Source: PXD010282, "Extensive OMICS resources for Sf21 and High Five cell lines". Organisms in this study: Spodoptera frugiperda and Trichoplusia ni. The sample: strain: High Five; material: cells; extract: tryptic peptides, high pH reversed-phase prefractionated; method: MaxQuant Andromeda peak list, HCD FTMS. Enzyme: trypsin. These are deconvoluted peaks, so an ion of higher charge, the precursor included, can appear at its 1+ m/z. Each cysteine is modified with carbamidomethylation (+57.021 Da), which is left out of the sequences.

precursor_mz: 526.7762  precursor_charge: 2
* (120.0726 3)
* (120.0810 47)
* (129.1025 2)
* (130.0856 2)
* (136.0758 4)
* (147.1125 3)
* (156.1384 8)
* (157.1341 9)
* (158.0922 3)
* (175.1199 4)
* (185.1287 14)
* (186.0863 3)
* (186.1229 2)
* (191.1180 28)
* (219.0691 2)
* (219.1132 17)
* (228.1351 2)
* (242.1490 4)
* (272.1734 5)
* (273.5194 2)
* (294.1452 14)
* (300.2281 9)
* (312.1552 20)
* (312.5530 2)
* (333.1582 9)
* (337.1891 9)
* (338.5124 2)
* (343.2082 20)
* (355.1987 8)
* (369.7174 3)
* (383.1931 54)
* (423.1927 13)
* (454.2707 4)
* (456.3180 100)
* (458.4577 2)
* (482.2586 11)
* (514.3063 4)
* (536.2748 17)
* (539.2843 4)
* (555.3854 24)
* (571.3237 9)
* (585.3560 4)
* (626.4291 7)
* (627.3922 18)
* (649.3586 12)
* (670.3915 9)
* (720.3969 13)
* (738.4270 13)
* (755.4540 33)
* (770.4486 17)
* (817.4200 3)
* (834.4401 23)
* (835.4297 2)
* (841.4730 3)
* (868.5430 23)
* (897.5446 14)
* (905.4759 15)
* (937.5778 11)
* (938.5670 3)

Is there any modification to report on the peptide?
Yes, oxidation on M7.

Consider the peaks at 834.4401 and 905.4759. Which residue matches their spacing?
Gap of 71.0358 observed, consistent with residue mass 71.0371 for alanine (A).

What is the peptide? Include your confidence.
#1 FANALLM[+15.9949]EK, probability 0.99

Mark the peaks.
- F immonium, 120.0810
- y1-H2O, 129.1025
- y1-NH3, 130.0856
- y1, 147.1125
- a2, 191.1180
- b2, 219.1132
- b3, 333.1582
- y3, 423.1927
- y4, 536.2748
- y5, 649.3586
- y6, 720.3969
- y7-NH3, 817.4200
- y7, 834.4401
- y8-CH4SO, 841.4730
- y8, 905.4759

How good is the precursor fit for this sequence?
Theoretical m/z 526.7759; mass error +0.6 ppm.

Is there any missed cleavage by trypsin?
Missed sites: 0.

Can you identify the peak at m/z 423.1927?
At m/z 423.1927 the ion is y3, which denotes the last 3 residues (MEK), charge 1+.

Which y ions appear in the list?
y1, y3, y4, y5, y6, y7 and y8.